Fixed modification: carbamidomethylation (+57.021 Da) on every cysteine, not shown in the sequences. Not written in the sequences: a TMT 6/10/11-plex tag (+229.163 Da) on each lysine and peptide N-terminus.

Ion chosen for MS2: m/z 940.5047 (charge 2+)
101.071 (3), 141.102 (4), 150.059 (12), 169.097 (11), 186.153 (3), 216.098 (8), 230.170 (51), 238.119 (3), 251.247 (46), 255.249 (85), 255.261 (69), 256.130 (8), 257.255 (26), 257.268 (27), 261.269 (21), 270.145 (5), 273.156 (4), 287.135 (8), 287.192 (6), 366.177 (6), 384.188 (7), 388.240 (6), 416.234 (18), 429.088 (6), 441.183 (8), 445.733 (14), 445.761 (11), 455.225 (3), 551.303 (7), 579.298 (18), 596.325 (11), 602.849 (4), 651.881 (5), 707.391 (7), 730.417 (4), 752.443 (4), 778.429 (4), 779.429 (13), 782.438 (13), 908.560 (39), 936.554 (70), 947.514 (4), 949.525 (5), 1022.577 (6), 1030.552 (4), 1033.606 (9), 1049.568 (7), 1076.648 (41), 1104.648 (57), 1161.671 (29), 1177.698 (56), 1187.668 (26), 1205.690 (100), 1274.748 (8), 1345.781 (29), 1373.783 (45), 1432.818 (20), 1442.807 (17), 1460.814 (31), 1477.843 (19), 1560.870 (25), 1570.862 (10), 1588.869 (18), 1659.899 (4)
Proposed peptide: GEYKPATPASQAAM (0.99)
Modified residues: only the fixed ones
Molecular formula: C77[13C]8H136N18[15N]2O25S
Calculated monoisotopic mass: 1878.9915 Da
Bond coverage: 13 of 13
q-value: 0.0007
Peptide ends: one end was not made by the enzyme
Residues whose order the peaks leave open: none
Marked peaks: 101.071 imm(Q) | 150.059 y1 | 230.170 cleaved tag | 238.119 PAS-H2O internal | 256.130 PAS internal | 270.145 PAT internal | 287.135 ASQ internal | 287.192 b1 | 384.188 PASQ internal | 388.240 a2 | 416.234 b2 | 455.225 PASQA internal | 551.303 a3 | 579.298 b3 | 651.881 b8++ | 908.560 a4 | 936.554 b4 | 1033.606 b5 | 1076.648 a6 | 1104.648 b6 | 1177.698 a7 | 1205.690 b7 | 1345.781 a9 | 1373.783 b9 | 1432.818 a10 | 1442.807 b10-H2O | 1460.814 b10 | 1560.870 a11 | 1570.862 b11-H2O | 1588.869 b11 | 1659.899 b12

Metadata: Organism(s): Cyprinodon variegatus. Sample conditions: run type: fraction series; material: liver; sex: male; TMT mix: 5 ethinyl estradiol 100 ng/L pools and 5 solvent control (DMSO) pools; time: 7 days exposure. The proteins underwent trypsin digestion. The mass spectrometer used for acquisition was LTQ Orbitrap Elite.